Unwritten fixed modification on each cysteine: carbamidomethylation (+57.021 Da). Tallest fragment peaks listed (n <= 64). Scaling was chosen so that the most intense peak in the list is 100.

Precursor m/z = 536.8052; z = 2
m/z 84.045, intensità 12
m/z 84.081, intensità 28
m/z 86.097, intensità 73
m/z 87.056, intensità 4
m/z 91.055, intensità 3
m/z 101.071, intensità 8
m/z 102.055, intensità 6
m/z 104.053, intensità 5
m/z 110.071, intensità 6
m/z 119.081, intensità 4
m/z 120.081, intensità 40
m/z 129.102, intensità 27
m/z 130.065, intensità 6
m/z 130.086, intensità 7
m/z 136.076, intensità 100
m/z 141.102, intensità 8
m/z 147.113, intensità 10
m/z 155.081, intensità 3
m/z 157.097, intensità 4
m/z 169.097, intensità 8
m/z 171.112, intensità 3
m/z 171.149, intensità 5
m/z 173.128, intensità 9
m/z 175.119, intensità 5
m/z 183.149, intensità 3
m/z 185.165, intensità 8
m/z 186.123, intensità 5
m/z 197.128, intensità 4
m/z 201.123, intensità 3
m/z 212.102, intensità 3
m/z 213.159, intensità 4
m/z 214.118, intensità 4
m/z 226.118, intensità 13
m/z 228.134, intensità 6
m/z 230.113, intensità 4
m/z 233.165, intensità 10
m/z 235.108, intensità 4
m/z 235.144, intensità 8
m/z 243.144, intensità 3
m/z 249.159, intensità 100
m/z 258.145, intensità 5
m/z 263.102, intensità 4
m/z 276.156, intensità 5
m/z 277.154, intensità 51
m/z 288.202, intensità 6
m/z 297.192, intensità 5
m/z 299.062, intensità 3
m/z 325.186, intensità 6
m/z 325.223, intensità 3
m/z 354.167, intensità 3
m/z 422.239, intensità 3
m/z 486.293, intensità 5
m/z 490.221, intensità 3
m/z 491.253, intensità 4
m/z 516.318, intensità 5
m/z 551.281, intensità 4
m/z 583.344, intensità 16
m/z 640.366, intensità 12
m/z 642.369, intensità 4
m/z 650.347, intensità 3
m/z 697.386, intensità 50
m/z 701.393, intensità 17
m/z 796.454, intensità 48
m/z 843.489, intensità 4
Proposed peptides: {"LYVGGPPLEK": 0.99}
Modified residues: none
Monoisotopic mass: 1071.5964 Da
Matched intensity: 67%
Backbone bonds with an ion: 7 of 9
Organism: Homo sapiens
Identified fragments: immonium E-H2O 84.05, immonium K-NH3 84.08, immonium L/I 86.10, immonium E 102.06, y1-H2O+ 129.10, y1-NH3+ 130.09, immonium Y 136.08, y1+ 147.11, internal GP 155.08, internal VG 157.10, internal GGP 212.10, internal VGG 214.12, a2+ 249.16, y2-H2O+ 258.15, y2+ 276.16, b2+ 277.15, y4+ 486.29, y5+ 583.34, y6+ 640.37, y7+ 697.39, y8+ 796.45

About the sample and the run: Organism: Homo sapiens. Experimental condition: method: label-free. Digest: trypsin. Fragmented by HCD.